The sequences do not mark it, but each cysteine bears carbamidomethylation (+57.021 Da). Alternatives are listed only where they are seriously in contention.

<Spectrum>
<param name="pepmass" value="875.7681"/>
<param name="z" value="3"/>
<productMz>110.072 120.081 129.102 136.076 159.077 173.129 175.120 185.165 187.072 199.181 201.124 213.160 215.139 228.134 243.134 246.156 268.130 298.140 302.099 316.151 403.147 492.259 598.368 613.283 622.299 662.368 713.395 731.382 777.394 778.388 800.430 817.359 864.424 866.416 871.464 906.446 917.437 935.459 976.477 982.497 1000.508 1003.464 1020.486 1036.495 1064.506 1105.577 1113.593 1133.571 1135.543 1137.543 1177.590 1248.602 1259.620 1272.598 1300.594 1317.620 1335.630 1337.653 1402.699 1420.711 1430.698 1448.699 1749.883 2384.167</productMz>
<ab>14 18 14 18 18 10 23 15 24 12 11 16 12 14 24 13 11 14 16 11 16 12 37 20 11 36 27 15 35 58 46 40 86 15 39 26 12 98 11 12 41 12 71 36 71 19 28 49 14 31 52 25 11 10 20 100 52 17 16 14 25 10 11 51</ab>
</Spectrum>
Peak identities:
175.120: y1
246.156: y2
492.259: y4
662.368: y6
777.394: y7
864.424: y8
935.459: y9
1064.506: y10
1177.590: y11
243.134: b2
622.299: b5
778.388: b7
906.446: b8
1020.486: b9
1133.571: b10
1248.602: b11
1335.630: b12
1448.699: b13
598.368: y6-CH4SO
713.395: y7-CH4SO
800.430: y8-CH4SO
871.464: y9-CH4SO
1000.508: y10-CH4SO
1113.593: y11-CH4SO
1003.464: b9-NH3
1317.620: b12-H2O
1430.698: b13-H2O
215.139: a2
1105.577: a10
1420.711: a13
159.077: internal AS
173.129: internal SI-CO
201.124: internal SI
228.134: internal VQ
298.140: internal IDS-H2O
316.151: internal IDS
403.147: internal EASN[Deamidated]
110.072: immonium H
Hits: {"IENHQGVQNIDSIIEASN[Deamidated]GIM[Oxidation]VAR": "99%"}
Modified residues: deamidation on N18 and oxidation on M21
Chemical formula: C109H181N33O40S
Calculated monoisotopic mass: 2624.2864 Da
Precursor error: -1.5 ppm
Matched intensity: 72%
Observed mass: 2624.282 Da
Residues the ladder does not order: I1-E2, N3-Q5, G6-V7, G19-I20, M21-V22

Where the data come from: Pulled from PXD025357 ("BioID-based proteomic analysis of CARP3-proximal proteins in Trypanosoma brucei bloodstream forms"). The sample analysed here came from Trypanosoma brucei. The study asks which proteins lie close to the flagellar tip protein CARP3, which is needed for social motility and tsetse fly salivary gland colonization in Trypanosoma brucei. Conditions of this sample: material: cells; time: bloodstream form. Proteolysis: trypsin. Analysis was carried out on Q Exactive. The software merged each recognised isotope cluster into one peak at charge 1.